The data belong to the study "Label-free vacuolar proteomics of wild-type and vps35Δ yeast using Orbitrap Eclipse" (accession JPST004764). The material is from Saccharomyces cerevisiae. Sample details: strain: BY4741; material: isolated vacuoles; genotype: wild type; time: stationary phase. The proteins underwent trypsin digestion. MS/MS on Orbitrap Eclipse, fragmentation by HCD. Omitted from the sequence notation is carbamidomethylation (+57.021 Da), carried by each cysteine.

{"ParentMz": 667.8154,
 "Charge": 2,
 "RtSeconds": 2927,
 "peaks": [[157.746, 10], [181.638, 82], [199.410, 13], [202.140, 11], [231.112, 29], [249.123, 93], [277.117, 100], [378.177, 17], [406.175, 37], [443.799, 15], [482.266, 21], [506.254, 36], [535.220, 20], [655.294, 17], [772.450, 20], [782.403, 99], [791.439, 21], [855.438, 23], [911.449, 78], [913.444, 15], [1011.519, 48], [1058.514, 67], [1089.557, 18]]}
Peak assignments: 506.254 is y4; 782.403 is y6; 911.449 is y7; 1058.514 is y8; 277.117 is b2; 406.175 is b3-H2O; 535.220 is b4-H2O; 249.123 is a2
First choice: EFFELYETTR
Match confidence: high, 90%
Mass error: -2.1 ppm | Intensity explained: 59% | Bond coverage: 4 of 9 | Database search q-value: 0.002 | From protein: U1 SNP1-associating protein 1 (USA1, Q03714) | Species: Saccharomyces cerevisiae | Precursor neutral mass: 1333.616 Da